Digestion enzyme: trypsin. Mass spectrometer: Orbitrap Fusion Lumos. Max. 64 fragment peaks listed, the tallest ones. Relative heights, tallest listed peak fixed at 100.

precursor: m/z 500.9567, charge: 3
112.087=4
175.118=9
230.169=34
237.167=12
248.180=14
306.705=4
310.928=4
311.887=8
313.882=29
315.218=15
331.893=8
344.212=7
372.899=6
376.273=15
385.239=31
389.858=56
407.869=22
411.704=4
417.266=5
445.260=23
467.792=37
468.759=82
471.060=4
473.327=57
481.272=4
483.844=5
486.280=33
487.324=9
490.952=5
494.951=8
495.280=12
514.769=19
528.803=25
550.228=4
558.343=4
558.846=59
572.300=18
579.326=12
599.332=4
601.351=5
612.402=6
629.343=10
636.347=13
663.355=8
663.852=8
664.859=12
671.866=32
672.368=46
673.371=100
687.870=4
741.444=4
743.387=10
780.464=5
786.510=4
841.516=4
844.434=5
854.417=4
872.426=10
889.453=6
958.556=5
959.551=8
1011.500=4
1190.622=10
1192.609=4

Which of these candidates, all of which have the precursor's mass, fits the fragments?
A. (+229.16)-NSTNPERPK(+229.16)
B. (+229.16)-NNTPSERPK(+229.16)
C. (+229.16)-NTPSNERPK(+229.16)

Best fit: C

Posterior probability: 0.99
Peak assignments: 112.09 imm(R-NH3), 230.17 tag ion, 237.17 y2²⁺, 306.71 y3-NH3²⁺, 315.22 y3²⁺, 344.21 b1, 376.27 y1, 417.27 a2, 445.26 b2, 473.33 y2, 494.95 p-H2O³⁺, 495.28 p-NH3³⁺, 514.77 b7²⁺, 528.80 y7²⁺, 579.33 y8²⁺, 601.35 a4, 612.40 y3-NH3, 629.34 b4, 741.44 y4-NH3, 743.39 b5, 844.43 a6, 854.42 b6-H2O, 872.43 b6, 959.55 y6, 1011.50 b7-NH3